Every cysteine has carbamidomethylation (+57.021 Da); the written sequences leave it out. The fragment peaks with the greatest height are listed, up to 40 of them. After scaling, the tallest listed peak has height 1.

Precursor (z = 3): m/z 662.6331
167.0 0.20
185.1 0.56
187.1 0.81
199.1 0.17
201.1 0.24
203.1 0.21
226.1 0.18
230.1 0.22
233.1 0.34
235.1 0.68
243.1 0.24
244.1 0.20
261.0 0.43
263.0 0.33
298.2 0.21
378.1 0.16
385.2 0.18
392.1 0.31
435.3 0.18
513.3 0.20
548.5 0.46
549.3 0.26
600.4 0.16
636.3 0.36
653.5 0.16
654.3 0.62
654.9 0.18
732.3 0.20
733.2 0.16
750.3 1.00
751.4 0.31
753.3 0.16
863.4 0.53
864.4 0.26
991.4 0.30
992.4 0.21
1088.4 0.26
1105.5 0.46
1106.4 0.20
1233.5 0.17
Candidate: MMEMETQNQINSNHLR[Label:13C(6)15N(4)]
Confidence: 99%
Mods: a heavy SILAC label on R16
Calculated mass: 1984.8793 Da
Precursor error: -0.9 ppm
Backbone bonds with an ion: 12 of 15
Peak identities: y1-H2O (167.0), y1 (185.1), a2 (235.1), b2 (263.0), y2 (298.2), b3 (392.1), y3 (435.3), y4 (549.3), y5 (636.3), y12^2+ or y6-H2O (732.3), y6 (750.3), y6 isotope (751.4), b6 (753.3), y7 (863.4), y7 isotope (864.4), y8 (991.4), y8 isotope (992.4), y9 (1105.5), y9 isotope (1106.4), y10 (1233.5)

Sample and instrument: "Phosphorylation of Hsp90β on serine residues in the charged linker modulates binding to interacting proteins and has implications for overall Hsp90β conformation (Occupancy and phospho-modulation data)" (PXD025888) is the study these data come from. The sample comes from Homo sapiens. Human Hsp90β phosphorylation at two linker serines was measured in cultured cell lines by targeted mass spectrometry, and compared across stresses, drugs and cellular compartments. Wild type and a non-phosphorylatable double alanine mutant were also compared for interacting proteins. The measurements were made on Orbitrap Fusion. MS2 resolution: low (0.5 m/z tolerance).